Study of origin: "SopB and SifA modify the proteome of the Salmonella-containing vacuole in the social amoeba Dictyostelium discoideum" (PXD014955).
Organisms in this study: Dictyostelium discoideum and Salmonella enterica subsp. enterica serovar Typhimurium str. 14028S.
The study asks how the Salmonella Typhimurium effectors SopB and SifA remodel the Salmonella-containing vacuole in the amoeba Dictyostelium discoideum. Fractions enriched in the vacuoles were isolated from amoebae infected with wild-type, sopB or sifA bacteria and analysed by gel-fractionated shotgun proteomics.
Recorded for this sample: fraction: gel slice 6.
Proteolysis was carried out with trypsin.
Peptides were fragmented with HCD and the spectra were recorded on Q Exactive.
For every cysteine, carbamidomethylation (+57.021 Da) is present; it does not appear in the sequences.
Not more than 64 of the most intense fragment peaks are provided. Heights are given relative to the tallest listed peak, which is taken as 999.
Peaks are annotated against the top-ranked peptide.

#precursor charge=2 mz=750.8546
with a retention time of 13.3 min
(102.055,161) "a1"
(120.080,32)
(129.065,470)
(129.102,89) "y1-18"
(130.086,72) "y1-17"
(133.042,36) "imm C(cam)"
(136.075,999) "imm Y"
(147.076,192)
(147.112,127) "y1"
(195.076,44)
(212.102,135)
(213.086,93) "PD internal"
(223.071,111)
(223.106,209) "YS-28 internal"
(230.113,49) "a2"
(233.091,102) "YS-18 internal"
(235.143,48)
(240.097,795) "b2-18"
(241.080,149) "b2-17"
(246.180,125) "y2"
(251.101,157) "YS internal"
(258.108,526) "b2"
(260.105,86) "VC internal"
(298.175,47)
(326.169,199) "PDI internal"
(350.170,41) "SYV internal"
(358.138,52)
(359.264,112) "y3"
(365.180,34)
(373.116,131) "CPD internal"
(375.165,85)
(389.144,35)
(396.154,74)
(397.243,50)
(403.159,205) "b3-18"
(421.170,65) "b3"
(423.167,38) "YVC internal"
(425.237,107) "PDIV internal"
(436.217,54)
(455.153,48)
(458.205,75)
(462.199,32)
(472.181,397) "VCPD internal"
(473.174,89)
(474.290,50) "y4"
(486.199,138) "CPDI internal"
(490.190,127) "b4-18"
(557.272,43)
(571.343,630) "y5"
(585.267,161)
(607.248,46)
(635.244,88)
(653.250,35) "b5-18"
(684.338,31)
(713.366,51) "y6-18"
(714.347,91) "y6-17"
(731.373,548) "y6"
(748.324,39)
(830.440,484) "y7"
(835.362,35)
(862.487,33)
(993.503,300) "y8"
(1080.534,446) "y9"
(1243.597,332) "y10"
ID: EQYSYVCPDIVK
Probability correct: 99%
Formula: C67H101N15O22S
Theoretical neutral mass: 1499.6966 Da
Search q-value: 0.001
Source protein: Actin-related protein 3 (arpC, P42528)
Species: Dictyostelium discoideum
Order not shown by the fragments: E1-Q2